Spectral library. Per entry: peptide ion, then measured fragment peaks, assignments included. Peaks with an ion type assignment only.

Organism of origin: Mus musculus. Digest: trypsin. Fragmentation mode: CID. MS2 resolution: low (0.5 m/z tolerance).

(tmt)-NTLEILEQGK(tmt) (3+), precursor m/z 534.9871
281.30, int 10.5 y3^2
345.82, int 9.8 y4^2
376.32, int 17.9 y1
400.84, int 12.1 b5^2
402.21, int 5.9 y5^2
433.30, int 62.7 y2
434.36, int 3.7 y2 13C
457.35, int 64.6 b6^2
521.93, int 100.0 b7^2
523.41, int 4.8 y7^2
528.88, int 17.5 prec-18^3
561.22, int 25.4 y3
562.18, int 4.0 y3 13C
585.88, int 17.6 b8^2
614.23, int 30.0 b9^2
673.24, int 5.1 y4-17
687.31, int 8.2 b4
690.32, int 11.3 y4
800.49, int 20.5 b5
913.53, int 23.0 b6
1042.44, int 6.4 b7
Confidence: 99%

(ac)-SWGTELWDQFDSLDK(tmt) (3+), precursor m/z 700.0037
376.23, int 24.0 y1
377.20, int 4.3 y1 13C
491.19, int 100.0 y2
492.17, int 26.9 y2 13C
541.35, int 3.6 y7^2
585.12, int 8.0 b5-18
598.61, int 13.5 y8^2
603.07, int 7.2 b5
604.18, int 12.1 y3
605.28, int 5.2 y3 13C
688.22, int 36.3 a6
691.49, int 22.5 y4 or y9^2
716.14, int 16.0 b6
717.27, int 9.6 b6 13C
747.92, int 19.3 b12^2
795.62, int 87.1 b13-18^2
804.63, int 47.2 b13^2
806.26, int 3.9 y5
813.09, int 10.0 y11^2
862.04, int 5.2 b14^2
892.27, int 10.4 y13^2
902.12, int 13.3 b7
903.13, int 9.3 b7 13C
Confidence: 99%